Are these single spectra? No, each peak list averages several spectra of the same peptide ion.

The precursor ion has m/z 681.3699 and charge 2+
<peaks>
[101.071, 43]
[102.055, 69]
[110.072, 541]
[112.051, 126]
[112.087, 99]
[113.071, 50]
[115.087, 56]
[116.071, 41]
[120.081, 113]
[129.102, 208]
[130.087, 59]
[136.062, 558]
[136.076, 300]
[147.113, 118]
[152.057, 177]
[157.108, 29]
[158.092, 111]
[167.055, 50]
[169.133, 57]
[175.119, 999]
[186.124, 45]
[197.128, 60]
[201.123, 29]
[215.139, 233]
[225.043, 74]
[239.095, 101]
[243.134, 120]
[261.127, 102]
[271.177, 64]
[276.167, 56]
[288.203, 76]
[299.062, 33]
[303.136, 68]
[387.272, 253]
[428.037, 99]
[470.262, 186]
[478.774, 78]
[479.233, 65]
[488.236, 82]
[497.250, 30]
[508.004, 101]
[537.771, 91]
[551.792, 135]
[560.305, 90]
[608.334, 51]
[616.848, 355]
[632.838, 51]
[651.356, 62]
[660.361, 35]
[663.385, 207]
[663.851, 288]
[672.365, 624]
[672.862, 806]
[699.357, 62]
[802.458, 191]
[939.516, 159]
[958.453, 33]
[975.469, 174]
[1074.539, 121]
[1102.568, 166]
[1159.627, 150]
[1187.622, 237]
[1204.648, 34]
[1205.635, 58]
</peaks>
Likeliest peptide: ELYHRFEVLR 99%
Elemental formula: C63H96N18O16
Theoretical neutral mass: 1360.7252 Da
Explained intensity: 69%
Bonds covered: 7 of 9
Peak identities:
| m/z | ion |
|---|---|
| 102.055 | a1 |
| 110.072 | immonium H |
| 112.087 | immonium R-NH3 |
| 120.081 | immonium F |
| 136.076 | immonium Y |
| 157.108 | y1-H2O |
| 158.092 | y1-NH3 |
| 175.119 | y1 |
| 215.139 | a2 |
| 243.134 | b2 |
| 271.177 | y2-NH3 |
| 288.203 | y2 |
| 387.272 | y3 |
| 470.262 | y7-NH3^2 |
| 478.774 | y7^2 |
| 479.233 | b7-H2O^2 |
| 488.236 | b7^2 |
| 537.771 | b8^2 |
| 551.792 | y8-NH3^2 |
| 560.305 | y8^2 |
| 608.334 | y9-NH3^2 |
| 616.848 | y9^2 |
| 663.385 | y5 |
| 672.365 | parent-H2O^2 |
| 672.862 | parent-NH3^2 |
| 699.357 | b5 |
| 802.458 | y6-NH3 |
| 939.516 | y7-NH3 |
| 975.469 | b7 |
| 1074.539 | b8 |
| 1159.627 | a9 |
| 1187.622 | b9 |

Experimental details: organism=Escherichia coli. Fragmentation was carried out by HCD.